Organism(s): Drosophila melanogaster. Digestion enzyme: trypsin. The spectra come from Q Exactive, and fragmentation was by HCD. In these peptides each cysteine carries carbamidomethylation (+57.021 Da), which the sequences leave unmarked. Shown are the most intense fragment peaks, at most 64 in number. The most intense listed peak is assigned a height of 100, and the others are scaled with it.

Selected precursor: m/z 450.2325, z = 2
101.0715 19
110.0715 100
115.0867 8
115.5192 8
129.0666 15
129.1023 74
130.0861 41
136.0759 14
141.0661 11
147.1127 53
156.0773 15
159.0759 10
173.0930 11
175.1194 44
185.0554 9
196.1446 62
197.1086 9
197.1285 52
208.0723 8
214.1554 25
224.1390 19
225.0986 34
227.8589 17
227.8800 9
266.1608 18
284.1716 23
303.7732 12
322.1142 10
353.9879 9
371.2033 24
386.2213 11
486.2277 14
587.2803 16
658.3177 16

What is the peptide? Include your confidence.
QLATDSHK (confidence 0.99)

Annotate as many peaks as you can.
a1 at 101.0715; immonium H at 110.0715; y1-H2O at 129.1023; y1-NH3 at 130.0861; y1 at 147.1127; internal AT at 173.0930; a2 at 214.1554; b2-H2O at 224.1390; internal SH at 225.0986; y2-H2O at 266.1608; y2 at 284.1716; y3 at 371.2033; y4 at 486.2277; y5 at 587.2803; y6 at 658.3177